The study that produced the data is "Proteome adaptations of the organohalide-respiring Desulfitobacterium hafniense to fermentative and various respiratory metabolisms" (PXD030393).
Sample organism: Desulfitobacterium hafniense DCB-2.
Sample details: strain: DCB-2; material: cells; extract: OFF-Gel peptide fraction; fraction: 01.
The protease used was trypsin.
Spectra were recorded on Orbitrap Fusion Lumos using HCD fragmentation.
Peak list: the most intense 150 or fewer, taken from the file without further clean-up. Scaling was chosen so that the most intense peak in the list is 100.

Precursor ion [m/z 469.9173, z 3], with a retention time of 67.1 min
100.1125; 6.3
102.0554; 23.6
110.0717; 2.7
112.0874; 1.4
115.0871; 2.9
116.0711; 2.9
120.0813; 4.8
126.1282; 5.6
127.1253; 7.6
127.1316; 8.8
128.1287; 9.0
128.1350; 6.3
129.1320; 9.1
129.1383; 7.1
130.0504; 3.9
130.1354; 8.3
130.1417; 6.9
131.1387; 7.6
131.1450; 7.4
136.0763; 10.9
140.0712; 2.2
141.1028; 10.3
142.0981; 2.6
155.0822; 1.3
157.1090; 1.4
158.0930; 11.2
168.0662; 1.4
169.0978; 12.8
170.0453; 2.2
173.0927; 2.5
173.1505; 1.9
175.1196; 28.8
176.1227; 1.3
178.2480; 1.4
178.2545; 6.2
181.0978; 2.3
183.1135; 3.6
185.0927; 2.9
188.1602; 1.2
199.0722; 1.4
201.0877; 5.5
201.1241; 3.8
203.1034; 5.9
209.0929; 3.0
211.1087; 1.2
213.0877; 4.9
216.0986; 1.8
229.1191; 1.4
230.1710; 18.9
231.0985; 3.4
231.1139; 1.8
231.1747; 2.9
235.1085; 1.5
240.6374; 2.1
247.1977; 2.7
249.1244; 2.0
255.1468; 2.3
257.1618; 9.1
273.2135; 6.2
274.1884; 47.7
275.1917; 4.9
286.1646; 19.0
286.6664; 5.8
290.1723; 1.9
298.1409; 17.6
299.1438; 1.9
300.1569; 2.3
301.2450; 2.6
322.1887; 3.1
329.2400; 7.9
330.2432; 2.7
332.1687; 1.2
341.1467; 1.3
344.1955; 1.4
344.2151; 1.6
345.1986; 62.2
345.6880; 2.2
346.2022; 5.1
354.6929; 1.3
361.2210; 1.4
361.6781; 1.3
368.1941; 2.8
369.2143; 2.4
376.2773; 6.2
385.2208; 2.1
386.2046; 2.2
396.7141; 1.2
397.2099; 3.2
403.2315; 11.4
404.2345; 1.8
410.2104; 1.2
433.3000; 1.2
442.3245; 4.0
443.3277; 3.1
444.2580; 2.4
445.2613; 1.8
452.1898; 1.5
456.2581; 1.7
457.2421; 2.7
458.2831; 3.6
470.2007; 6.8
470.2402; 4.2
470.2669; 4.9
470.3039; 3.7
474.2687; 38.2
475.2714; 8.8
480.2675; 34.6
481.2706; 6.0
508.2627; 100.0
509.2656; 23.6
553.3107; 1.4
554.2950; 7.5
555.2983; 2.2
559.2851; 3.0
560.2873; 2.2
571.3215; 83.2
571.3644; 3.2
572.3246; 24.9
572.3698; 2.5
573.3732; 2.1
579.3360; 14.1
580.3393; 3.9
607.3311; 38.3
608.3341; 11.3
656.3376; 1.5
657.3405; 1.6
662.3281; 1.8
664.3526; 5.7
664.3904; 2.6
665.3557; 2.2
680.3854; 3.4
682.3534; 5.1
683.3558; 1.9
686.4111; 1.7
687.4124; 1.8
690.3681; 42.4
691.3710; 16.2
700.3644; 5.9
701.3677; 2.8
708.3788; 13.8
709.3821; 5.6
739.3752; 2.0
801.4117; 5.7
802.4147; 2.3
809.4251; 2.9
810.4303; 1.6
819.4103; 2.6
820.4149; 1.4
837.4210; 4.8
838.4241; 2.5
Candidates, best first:
1. (+229.16)-DYVTEPAEVR, 0.99
Molecular formula: C59[13C]4H99N14[15N]O21; Error: +4.0 ppm; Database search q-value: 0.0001; Protein match: NADH-quinone oxidoreductase subunit C (nuoC, B8FRK5); Protein positions: 144-153; Precursor neutral mass: 1406.730 Da; Residues whose order the peaks leave open: none
Fragment matches: 102.06 is imm. E, 112.09 is imm. R-NH3, 126.13 is reporter ion, 127.13 is reporter ion, 127.13 is reporter ion, 128.13 is reporter ion, 128.14 is reporter ion, 129.13 is reporter ion, 129.14 is reporter ion, 130.14 is reporter ion, 130.14 is reporter ion, 131.14 is reporter ion, 131.15 is reporter ion, 136.08 is imm. Y, 141.10 is int. PA-CO, 157.11 is y1-H2O, 158.09 is y1-NH3, 169.10 is int. PA, 173.09 is int. AE-CO, 175.12 is y1, 176.12 is y1 M+1, 183.11 is int. VT-H2O, 201.09 is int. AE, 201.12 is int. VT, 203.10 is int. TE-CO, 211.11 is int. EV-H2O, 213.09 is int. TE-H2O, 229.12 is int. EV, 230.17 is cleaved tag, 231.10 is int. TE, 231.17 is cleaved tag M+1, 257.16 is y2-NH3, 274.19 is y2, 275.19 is y2 M+1, 286.16 is y5 2+, 286.67 is y5 2+ M+1, 298.14 is int. EPA, 299.14 is int. EPA M+1, 300.16 is int. AEV, 345.20 is b1, 346.20 is b1 M+1, 385.22 is y3-H2O, 386.20 is y3-NH3, 397.21 is int. PAEV, 403.23 is y3, 404.23 is y3 M+1, 456.26 is y4-H2O, 457.24 is y4-NH3, 474.27 is y4, 475.27 is y4 M+1, 480.27 is a2, 481.27 is a2 M+1, 508.26 is b2, 509.27 is b2 M+1, 553.31 is y5-H2O, 554.30 is y5-NH3, 555.30 is y5-NH3 M+1, 571.32 is y5, 572.32 is y5 M+1, 579.34 is a3, 580.34 is a3 M+1, 607.33 is b3, 608.33 is b3 M+1, 680.39 is a4, 682.35 is y6-H2O, 683.36 is y6-H2O M+1, 690.37 is b4-H2O, 691.37 is b4-H2O M+1, 700.36 is y6, 701.37 is y6 M+1, 708.38 is b4, 709.38 is b4 M+1, 801.41 is y7, 802.41 is y7 M+1, 809.43 is a5, 810.43 is a5 M+1, 819.41 is b5-H2O, 820.41 is b5-H2O M+1, 837.42 is b5, 838.42 is b5 M+1